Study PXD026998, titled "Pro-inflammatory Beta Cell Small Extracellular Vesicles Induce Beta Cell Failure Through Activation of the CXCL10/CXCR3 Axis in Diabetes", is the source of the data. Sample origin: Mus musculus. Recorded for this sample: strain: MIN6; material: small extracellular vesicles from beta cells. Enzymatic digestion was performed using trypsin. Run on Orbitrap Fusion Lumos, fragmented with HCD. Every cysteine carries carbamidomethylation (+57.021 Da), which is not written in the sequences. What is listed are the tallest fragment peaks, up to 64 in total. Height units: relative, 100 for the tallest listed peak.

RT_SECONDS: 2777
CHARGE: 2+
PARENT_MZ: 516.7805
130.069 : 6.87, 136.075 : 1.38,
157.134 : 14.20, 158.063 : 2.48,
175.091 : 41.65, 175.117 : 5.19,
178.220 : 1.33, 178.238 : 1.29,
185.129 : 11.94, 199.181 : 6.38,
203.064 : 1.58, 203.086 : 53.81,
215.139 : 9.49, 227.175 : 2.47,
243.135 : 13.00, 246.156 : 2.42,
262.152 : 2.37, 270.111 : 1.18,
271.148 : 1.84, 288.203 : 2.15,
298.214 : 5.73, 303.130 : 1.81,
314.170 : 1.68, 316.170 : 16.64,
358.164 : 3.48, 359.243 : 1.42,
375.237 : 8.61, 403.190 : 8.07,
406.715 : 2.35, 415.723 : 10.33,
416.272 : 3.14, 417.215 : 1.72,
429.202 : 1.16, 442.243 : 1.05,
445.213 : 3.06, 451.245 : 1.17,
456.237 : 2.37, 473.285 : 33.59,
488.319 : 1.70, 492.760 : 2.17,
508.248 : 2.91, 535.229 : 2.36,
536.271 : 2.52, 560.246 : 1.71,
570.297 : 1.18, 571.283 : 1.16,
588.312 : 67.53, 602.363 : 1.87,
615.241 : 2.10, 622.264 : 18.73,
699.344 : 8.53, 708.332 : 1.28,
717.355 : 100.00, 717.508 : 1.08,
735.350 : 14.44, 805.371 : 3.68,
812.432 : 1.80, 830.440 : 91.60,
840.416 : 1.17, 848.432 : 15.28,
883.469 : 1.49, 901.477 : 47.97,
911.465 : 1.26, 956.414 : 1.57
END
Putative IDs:
1. AILISACER (prob. 0.90)
Mods: only the fixed ones
Elemental formula: C43H77N13O14S
Precursor mass error: +3.0 ppm
Explained intensity: 13%
Bond coverage: 5 of 8
Species: Mus musculus
Stretches of unproven order: A1-I2, A6-E8
Peak identities: y5+ 622.264; y7+ 848.432; y6+ 735.350; a2+ 157.134; b2+ 185.129; b3+ 298.214; y1+ 175.117; y4+ 535.229